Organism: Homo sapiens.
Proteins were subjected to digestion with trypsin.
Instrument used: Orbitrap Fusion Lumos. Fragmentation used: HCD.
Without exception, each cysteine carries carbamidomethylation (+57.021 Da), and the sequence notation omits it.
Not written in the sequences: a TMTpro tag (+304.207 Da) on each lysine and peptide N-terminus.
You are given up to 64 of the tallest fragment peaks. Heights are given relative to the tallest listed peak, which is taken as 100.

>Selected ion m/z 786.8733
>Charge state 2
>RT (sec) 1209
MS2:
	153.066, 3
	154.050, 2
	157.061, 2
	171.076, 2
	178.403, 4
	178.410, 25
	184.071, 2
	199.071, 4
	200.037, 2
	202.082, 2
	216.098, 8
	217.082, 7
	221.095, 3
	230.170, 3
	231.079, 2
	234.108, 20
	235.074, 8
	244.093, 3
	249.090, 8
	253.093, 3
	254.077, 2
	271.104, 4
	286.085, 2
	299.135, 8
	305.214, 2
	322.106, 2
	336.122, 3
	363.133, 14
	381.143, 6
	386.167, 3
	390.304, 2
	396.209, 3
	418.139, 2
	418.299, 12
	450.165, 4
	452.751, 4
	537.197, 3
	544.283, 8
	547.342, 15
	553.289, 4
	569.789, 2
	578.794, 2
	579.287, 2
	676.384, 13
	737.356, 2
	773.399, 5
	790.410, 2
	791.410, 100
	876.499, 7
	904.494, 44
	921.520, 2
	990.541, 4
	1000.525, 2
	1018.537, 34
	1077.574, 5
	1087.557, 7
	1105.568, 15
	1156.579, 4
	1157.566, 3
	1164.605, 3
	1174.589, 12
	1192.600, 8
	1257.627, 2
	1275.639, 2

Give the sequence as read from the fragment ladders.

Charge 2+ and m/z 786.8733 put the neutral mass of the precursor at 1571.732 Da.

With a proton (1.007) as the starting point, the b ladder from the N-terminus reads:
b1 418.299: +417.292 = L/I with the terminal +304.21
b2 547.342: +129.043 = E
b3 676.384: +129.042 = E
b4 791.410: +115.026 = D
b5 904.494: +113.084 = L/I
b6 1018.537: +114.043 = N
b7 1105.568: +87.031 = S
b8 1192.600: +87.032 = S
Step from the last b ion to MH+ less water: 362.13 = unidentified residues

Putting the steps together: LEEDLNSS<gap 362.13>. This is not a full sequence. L is written for L/I.

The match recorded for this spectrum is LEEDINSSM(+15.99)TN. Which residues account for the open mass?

362.13 Da is M(+15.99)TN, whose residues add up to 362.126.
The whole peptide comes to 1571.731 Da, against 1571.732 measured.

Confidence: high
Peaks accounted for: y2 234.108; y3 381.143; b1 418.299; b2 547.342; b3 676.384; b4 791.410; b5 904.494; b6 1018.537; b7 1105.568; b8 1192.600; y2-H2O 216.098; y2-NH3 217.082; y3-H2O 363.133; y4-H2O 450.165; y5-H2O 537.197; b4-H2O 773.399; b6-H2O 1000.525; b7-H2O 1087.557; b8-H2O 1174.589; b9-CH4SO 1275.639; a1 390.304; a5 876.499; a6 990.541; a7 1077.574; a8 1164.605; NS-H2O internal 184.071; NS internal 202.082; M(+15.99)T-CO internal 221.095; M(+15.99)T-H2O internal 231.079; SM(+15.99) internal 235.074; M(+15.99)T internal 249.090; SSM(+15.99) internal 322.106; SM(+15.99)T internal 336.122; cleaved tag 305.214